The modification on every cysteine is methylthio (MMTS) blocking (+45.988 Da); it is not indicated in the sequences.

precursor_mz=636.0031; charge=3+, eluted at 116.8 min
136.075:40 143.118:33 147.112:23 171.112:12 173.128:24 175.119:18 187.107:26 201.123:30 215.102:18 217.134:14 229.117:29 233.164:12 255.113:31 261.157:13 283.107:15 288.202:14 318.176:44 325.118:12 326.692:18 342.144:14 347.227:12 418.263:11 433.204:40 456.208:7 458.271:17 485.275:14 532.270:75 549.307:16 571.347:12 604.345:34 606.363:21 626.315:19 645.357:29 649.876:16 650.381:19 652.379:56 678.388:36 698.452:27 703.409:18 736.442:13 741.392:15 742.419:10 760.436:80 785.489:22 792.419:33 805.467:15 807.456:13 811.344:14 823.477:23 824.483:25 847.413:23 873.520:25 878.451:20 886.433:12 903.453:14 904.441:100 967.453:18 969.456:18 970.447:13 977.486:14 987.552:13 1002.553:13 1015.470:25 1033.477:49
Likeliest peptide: AKGFSLVGIEGSDIVDGNK (almost certain)
Modifications: none
Share of listed intensity explained: 40%
Bond coverage: 12 of 18
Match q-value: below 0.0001
Source protein: Fimbrin (SAC6, P32599)
Residues: 488-506
Protein's organism: Saccharomyces cerevisiae
Measured neutral mass: 1904.987 Da
Order taken from the database: A1-L6, S12-D13
Fragment annotation:
147.112  y1
261.157  y2
318.176  y3
433.204  y4
532.270  y5
604.345  b6
645.357  y6
703.409  b7
742.419  b8-18
760.436  b8
847.413  y8
873.520  b9
886.433  y9-18
904.441  y9
1002.553  b10
1015.470  y10-18
1033.477  y10

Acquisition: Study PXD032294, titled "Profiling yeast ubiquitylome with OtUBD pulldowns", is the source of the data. Sample organism: Saccharomyces cerevisiae. The sample: material: whole cell lysate, affinity pulldown eluate; medium: YPD; time: mid-exponential phase. The protease used was trypsin. What were the spectra measured on? Q Exactive.